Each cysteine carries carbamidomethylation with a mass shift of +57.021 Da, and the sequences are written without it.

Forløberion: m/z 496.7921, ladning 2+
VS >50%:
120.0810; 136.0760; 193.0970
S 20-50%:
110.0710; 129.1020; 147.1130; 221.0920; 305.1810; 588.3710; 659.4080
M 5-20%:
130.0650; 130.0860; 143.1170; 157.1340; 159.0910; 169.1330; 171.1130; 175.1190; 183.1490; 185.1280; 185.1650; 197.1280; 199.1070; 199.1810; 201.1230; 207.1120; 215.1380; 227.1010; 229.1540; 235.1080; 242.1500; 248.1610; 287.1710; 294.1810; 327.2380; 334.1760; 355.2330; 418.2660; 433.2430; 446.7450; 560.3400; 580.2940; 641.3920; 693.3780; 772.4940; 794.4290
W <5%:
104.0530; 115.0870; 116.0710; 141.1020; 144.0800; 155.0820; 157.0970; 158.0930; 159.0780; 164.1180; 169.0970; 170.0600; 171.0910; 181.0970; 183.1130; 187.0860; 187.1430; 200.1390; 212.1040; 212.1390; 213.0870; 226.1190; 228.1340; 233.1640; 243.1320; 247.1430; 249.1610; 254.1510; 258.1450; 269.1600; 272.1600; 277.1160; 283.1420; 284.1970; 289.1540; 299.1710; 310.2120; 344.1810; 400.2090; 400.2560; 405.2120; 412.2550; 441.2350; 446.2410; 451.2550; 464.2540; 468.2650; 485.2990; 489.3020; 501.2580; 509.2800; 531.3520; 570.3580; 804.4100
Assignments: y1 at 147.1130; y2 at 248.1610; y3 at 305.1810; y4 at 418.2660; y5 at 531.3520; y6 at 588.3710; y7 at 659.4080; y8 at 772.4940; b2 at 221.0920; b3 at 334.1760; b4 at 405.2120; y1-H2O at 129.1020; y1-NH3 at 130.0860; y3-H2O at 287.1710; y4-H2O at 400.2560; y6-H2O at 570.3580; y7-H2O at 641.3920; a2 at 193.0970; int GL-CO at 143.1170; int LA-CO at 157.1340; int GT at 159.0780; int GL at 171.1130; int LA at 185.1280; int LAG at 242.1500; int LGT-H2O at 254.1510; int LGT at 272.1600; int GLL at 284.1970; int LAGL at 355.2330; imm Y at 136.0760
Peptide: GYLAGLLGTK
Reliability: very high
Formula: C46H77N11O13
Calculated monoisotopic mass: 991.5702 Da
Backbone bonds with an ion: 8 of 9
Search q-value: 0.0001
Protein match: Acyl-CoA dehydrogenase (acd-1, Q7S582)
Location: 185-194
Taxon: Neurospora crassa
Precursor neutral mass: 991.570 Da

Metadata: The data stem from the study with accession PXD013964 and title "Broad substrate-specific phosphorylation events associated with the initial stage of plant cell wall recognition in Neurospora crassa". Sample origin: Neurospora crassa. Recorded for this sample: strain: FGSC 2489; genotype: wild type; medium: Vogel's salts, pre-grown on 2% sucrose; treatment: glucomannodextrins; dose: 2 mM; time: 2 minute. Proteins were cut into peptides with trypsin. The measurements were made on Q Exactive.